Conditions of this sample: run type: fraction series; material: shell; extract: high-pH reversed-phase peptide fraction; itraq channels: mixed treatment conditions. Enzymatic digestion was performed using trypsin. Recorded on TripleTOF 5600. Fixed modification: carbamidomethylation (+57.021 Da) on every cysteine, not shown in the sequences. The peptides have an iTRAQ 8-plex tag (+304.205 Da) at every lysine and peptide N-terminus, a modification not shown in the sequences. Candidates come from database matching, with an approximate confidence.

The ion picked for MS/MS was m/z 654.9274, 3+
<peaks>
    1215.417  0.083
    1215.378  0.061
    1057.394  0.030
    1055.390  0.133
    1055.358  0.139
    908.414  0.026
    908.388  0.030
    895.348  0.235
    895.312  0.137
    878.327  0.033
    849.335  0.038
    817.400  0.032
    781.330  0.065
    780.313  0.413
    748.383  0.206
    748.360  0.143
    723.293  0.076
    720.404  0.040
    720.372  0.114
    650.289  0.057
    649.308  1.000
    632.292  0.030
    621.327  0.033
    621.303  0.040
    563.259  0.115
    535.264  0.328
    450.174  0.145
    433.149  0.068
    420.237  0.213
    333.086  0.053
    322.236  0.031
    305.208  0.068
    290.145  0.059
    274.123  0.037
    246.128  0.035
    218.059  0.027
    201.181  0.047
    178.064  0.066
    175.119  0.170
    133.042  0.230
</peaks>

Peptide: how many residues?
Residue count: 13.

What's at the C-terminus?
The residue is arginine (R).

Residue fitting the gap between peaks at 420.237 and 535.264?
A gap of 115.027 fits aspartate (D), residue mass 115.027.

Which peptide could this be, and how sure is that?
1) DDNVCCN(+0.98)GCLCDR (99%)

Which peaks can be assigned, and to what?
imm(C(cam)) = 133.042, y1 = 175.119, internal-GC = 218.059, internal-CL-CO = 246.128, internal-CL = 274.123, y2 = 290.145, internal-CN(+0.98)G = 333.086, b1 = 420.237, y3-NH3 = 433.149, y3 = 450.174, b2 = 535.264, y4 = 563.259, a3 = 621.303, b3-NH3 = 632.292, b3 = 649.308, y5 = 723.293, b4 = 748.383, y6 = 780.313, y7-NH3 = 878.327, y7 = 895.348, b5 = 908.414, y8 = 1055.358, y9 = 1215.417

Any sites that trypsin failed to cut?
None.

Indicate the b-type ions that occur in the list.
b1, b2, b3, b4 and b5.

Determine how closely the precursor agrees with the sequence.
The m/z should be 654.9287 in theory, so the error is -2.0 ppm.

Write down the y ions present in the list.
y1, y2, y3, y4, y5, y6, y7, y8 and y9.